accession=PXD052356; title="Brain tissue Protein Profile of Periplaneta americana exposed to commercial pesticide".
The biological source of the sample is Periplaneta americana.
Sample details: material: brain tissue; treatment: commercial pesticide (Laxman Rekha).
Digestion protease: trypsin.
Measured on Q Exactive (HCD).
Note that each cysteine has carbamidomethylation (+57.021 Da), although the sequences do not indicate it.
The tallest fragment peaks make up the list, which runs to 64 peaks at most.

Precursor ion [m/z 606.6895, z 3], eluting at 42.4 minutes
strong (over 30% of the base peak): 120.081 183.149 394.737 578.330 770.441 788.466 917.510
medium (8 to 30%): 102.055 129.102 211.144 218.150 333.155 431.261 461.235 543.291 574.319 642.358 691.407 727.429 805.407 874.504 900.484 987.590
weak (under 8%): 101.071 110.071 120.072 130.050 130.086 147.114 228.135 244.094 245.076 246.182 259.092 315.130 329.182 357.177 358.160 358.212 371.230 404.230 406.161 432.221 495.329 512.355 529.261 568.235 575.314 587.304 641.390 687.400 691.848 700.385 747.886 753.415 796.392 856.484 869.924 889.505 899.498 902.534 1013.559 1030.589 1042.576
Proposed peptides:
* KLK[+43.0058]VEEFLPIFGQVK: 45%
* K[+43.0058]LKVEEFLPIFGQVK: 40%
Species: Periplaneta americana
Peak identities (top candidate): immonium Q = 101.071, immonium E = 102.055, immonium F = 120.081, y1-H2O = 129.102, y1-NH3 = 130.086, y1 = 147.114, internal LP-CO = 183.149, internal LP = 211.144, internal QV = 228.135, y2 = 246.182, internal EE = 259.092, internal FGQ = 333.155, internal VEE = 358.160, internal FLP = 358.212, y7^2 = 394.737, internal EEF = 406.161, y4 = 431.261, internal FGQV = 432.221, b4-NH3 = 495.329, b4 = 512.355, internal K[+43.0058]VEE = 529.261, internal PIFGQ = 543.291, y5 = 578.330, internal PIFGQV = 642.358, y6 = 691.407, b6-NH3 = 753.415, b6 = 770.441, y7 = 788.466, b7-H2O = 899.498, b7-NH3 = 900.484, b7 = 917.510, b8-NH3 = 1013.559, b8 = 1030.589